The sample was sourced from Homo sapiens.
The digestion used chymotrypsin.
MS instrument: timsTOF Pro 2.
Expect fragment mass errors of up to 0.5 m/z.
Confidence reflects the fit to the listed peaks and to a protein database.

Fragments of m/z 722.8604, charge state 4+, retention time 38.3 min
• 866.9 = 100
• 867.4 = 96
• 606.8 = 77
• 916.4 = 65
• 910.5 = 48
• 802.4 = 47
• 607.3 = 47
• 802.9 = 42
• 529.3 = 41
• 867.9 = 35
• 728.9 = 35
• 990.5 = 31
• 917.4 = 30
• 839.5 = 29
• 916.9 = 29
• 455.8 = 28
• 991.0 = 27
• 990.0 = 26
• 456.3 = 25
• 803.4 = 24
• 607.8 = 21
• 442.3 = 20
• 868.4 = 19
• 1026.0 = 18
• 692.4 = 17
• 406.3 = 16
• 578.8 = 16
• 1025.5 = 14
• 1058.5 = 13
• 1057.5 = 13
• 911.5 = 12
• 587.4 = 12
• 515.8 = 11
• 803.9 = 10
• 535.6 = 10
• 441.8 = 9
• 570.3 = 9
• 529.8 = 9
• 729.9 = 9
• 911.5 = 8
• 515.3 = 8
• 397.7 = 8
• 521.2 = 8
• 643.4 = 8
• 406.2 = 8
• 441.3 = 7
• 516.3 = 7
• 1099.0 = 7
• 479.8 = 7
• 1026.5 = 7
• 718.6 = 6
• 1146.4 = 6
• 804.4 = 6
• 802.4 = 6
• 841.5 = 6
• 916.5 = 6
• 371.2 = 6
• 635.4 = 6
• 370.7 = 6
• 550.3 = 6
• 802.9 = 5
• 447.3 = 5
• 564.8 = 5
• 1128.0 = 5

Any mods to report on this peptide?
No, there is none to report.

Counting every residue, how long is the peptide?
Length: 26 residues.

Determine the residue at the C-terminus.
L/I, leucine or isoleucine.

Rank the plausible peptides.
1) VARNPPGFAFVEFEDPRDAADAVREL	99%

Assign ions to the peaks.
- 441.3: b4
- 455.8: b9++
- 521.2: b5-NH3
- 529.3: b10++
- 535.6: y14+++
- 578.8: b11++
- 587.4: y5
- 606.8: y11++
- 635.4: b6
- 643.4: b12++
- 692.4: b7
- 718.6: precursor-H2O++++
- 728.9: y13++
- 802.4: y14++
- 839.5: b8
- 866.9: y15++
- 910.5: b9
- 911.5: b9 isotope
- 916.4: y16++
- 990.5: y17++
- 1026.0: y18++
- 1057.5: b10
- 1058.5: b19++
- 1099.0: y19++

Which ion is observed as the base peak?
The identity of the m/z 866.9 peak is y15++: the last 15 residues (EFEDPRDAADAVREL), charge 2+.

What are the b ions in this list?
b4, b6, b7, b8, b9, b10, b11, b12 and b19.

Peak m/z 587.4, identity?
m/z 587.4 is identified as y5, representing the last 5 residues (AVREL), charge 1+.

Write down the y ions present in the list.
y5, y11, y13, y14, y15, y16, y17, y18 and y19.